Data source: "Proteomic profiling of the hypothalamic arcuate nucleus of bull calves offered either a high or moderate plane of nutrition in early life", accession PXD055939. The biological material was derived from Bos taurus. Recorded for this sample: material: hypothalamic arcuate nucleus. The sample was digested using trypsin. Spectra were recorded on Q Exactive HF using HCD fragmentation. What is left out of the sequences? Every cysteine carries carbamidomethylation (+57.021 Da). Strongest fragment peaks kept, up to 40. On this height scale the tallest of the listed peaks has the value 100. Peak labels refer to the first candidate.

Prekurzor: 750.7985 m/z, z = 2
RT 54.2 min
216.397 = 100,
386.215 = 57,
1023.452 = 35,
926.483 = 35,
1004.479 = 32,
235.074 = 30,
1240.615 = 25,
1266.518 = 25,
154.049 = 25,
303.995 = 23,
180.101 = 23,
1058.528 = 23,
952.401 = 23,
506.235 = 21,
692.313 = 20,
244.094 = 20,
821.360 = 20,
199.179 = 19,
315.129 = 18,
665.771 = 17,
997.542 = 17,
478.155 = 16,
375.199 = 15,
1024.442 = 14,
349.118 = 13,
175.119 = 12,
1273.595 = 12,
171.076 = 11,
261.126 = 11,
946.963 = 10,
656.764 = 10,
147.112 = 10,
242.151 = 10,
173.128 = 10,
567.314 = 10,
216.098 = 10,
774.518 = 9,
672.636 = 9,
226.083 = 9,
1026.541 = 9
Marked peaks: y1 = 147.112 | b2-CH4SO = 171.076 | b2 = 235.074 | int(NEA) = 315.129 | b3 = 349.118 | y3 = 375.199 | b4 = 478.155 | y4 = 506.235 | y5 = 692.313 | y6 = 821.360 | y7 = 952.401 | y8 = 1023.452 | y10 = 1266.518
Rank 1: SM[Oxidation]NEAMEWMNNK
Estimated confidence: near certain
Modified residues: oxidation on M2; Monoisotopic mass: 1499.5843 Da; Precursor mass error: -1.2 ppm; Bonds covered: 9 of 11; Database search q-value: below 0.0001; Measured neutral mass: 1499.582 Da; Residues the ladder does not order: S1-M2